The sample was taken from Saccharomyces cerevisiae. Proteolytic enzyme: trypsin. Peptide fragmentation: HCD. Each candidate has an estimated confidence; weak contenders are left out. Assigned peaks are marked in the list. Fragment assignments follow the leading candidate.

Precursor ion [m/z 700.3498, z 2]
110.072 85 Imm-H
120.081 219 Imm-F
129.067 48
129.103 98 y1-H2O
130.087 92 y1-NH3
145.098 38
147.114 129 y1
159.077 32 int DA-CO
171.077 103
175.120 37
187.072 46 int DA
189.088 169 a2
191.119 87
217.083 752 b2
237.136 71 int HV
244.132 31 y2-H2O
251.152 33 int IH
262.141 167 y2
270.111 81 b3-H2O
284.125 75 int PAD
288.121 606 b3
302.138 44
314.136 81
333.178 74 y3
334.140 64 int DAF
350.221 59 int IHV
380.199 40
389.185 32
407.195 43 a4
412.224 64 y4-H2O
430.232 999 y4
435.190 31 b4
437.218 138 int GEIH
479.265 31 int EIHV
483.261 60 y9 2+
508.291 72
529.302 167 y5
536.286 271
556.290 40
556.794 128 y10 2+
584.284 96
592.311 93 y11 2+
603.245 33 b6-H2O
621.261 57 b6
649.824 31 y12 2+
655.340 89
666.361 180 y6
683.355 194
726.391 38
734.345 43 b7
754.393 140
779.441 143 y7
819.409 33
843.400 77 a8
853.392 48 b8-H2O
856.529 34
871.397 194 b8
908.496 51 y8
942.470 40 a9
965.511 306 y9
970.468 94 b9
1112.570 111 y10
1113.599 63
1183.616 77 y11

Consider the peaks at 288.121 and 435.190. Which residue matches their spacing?
gap=147.069; residue=phenylalanine (F); residue mass=147.068

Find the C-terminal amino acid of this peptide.
Lysine [K].

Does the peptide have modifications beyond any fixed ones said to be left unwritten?
None.

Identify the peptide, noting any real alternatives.
  TDAFGEIHVPADK | 0.99

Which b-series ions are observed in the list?
b2, b3, b4, b6, b7, b8 and b9.

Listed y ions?
y1, y2, y3, y4, y5, y6, y7, y8, y9, y10, y11 and y12.

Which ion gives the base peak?
The identity of the m/z 430.232 peak is y4: the last 4 residues (PADK), charge 1+.

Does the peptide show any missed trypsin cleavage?
It has none.